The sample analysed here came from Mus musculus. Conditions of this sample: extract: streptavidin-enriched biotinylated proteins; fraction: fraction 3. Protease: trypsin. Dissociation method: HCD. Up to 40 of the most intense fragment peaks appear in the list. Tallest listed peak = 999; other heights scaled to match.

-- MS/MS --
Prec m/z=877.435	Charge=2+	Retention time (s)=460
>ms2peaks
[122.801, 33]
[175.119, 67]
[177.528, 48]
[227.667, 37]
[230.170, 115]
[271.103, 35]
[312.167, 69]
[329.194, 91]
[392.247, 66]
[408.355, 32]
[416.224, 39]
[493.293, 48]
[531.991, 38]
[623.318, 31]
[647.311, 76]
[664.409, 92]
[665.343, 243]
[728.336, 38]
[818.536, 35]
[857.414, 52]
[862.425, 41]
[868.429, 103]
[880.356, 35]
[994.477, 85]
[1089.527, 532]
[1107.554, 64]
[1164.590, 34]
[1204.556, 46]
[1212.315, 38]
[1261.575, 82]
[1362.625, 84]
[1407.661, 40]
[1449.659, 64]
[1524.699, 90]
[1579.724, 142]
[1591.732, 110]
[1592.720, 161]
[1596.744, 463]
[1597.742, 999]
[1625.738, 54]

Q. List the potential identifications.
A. (tmtpro)-STGDSQNLGSSSPGR (0.99)

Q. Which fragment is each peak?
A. {"175.119": "y1", "329.194": "y3", "416.224": "y4", "647.311": "y7", "1089.527": "y11", "1204.556": "y12", "1261.575": "y13", "1362.625": "y14", "392.247": "b1", "493.293": "b2", "665.343": "b4", "994.477": "b7", "1107.554": "b8", "1164.590": "b9", "312.167": "y3-NH3", "857.414": "y9-NH3", "862.425": "b6-H2O", "1407.661": "b12-H2O", "868.429": "p-H2O++"}

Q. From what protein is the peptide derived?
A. Growth arrest-specific protein 7 (Gas7, Q60780), residues 97 to 111.

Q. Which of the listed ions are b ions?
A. b1, b2, b4, b7, b8 and b9.